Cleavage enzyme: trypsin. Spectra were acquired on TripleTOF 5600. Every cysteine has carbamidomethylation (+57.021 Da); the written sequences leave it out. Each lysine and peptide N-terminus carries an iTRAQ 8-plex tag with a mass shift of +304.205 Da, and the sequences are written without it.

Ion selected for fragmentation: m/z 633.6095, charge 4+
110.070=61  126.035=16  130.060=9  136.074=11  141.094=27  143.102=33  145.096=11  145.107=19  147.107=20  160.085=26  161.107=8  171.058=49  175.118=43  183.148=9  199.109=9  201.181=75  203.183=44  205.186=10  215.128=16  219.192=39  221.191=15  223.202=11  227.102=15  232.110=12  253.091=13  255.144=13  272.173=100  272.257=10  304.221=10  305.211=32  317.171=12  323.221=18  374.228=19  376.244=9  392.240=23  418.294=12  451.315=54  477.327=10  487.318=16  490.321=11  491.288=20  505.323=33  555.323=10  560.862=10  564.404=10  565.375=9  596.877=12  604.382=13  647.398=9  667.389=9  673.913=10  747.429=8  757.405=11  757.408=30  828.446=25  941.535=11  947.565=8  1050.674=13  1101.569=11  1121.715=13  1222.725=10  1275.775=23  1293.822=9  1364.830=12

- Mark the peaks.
  Imm-H 110.070
y1 175.118
y2-NH3 255.144
y2 272.173
whole tag 305.211
b1 392.240
a2 477.327
b2-H2O 487.318
b2 505.323
int(VKD) 647.398
b4 757.408
b5 828.446
b6 941.535
b7 1101.569

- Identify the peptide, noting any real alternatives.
  SLHDALCVLAQTVKDPR (99%)

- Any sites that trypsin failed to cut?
  Yes: after K14 (1 in all).

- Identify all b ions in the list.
  b1, b2, b4, b5, b6 and b7.